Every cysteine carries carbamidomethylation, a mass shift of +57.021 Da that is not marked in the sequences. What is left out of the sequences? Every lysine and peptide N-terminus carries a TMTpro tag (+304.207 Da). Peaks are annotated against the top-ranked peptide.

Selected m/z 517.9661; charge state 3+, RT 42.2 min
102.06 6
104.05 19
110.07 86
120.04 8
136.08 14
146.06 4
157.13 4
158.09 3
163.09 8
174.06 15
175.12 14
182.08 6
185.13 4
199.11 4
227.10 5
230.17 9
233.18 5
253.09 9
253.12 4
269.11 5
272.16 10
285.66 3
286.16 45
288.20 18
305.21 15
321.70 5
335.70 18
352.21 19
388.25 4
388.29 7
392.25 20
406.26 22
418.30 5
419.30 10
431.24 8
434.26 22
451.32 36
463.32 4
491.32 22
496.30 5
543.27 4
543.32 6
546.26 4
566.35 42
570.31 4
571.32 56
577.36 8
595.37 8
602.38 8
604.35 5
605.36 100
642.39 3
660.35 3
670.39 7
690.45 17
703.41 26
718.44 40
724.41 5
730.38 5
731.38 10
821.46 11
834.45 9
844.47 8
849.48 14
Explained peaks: 104.05 -> immonium M, 110.07 -> immonium H, 253.09 -> int HD, 269.11 -> int MH, 305.21 -> tag ion, 352.21 -> y3++, 392.25 -> b1+, 451.32 -> y1+, 463.32 -> a2+, 491.32 -> b2+, 566.35 -> y2+, 577.36 -> a3+, 605.36 -> b3+, 690.45 -> a4+, 703.41 -> y3+, 718.44 -> b4+, 834.45 -> y4+, 849.48 -> b5+
Suggested sequence: SVNIMHDK [99%]
Modifications: only the fixed ones; Formula: C55[13C]14H116N14[15N]4O19S; Calculated mass: 1550.8736 Da; Matched intensity: 53%; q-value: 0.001; From protein: Cytochrome P450 4F11 (CYP4F11, Q9HBI6); Location: 170-177; Precursor neutral mass: 1550.876 Da; Stretches of unproven order: none

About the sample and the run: Experimental condition: organism: Homo sapiens; influenza A virus; strain: A549; material: cells; fraction: F13. Digestion of the proteins employed trypsin. Frag. method: HCD.